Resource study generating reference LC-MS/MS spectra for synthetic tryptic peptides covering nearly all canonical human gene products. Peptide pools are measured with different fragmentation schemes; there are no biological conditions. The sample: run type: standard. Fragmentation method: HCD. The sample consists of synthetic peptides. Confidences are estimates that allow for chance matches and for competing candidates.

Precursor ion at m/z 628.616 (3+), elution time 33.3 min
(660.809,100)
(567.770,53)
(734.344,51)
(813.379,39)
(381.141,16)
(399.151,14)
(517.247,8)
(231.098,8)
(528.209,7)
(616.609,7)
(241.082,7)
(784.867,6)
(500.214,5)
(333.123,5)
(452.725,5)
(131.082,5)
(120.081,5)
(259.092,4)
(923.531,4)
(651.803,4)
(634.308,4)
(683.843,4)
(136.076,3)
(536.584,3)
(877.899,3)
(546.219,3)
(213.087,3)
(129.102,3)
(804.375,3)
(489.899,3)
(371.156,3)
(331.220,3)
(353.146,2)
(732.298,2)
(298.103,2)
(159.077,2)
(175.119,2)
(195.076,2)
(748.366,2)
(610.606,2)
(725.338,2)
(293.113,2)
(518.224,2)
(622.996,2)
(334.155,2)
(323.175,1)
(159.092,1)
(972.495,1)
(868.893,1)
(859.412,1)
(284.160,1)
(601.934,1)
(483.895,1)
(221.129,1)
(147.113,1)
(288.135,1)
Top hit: EEGTFWTEC(cam)VGQERR
P(correct): 0.99
Elemental formula: C79H118N24O28S
Matched intensity: 79%
Cleavages seen: 11 of 14
Neutral mass: 1882.826 Da
Peak labels:
120.08 F immonium
131.08 int(GT-CO)
159.08 int(GT)
159.09 W immonium
175.12 y1
231.10 a2
241.08 b2-H2O
259.09 b2
288.14 int(WT)
298.10 b3-H2O
323.18 y5++
331.22 y2
334.16 int(FW)
399.15 b4-H2O
452.73 y7++
517.25 y8++
546.22 b5-H2O
567.77 y9++
651.80 y10-H2O++
660.81 y10++
725.34 y11-H2O++
732.30 b6-H2O
734.34 y11++
784.87 y12++
804.38 y13-H2O++
813.38 y13++
868.89 y14-H2O++
877.90 y14++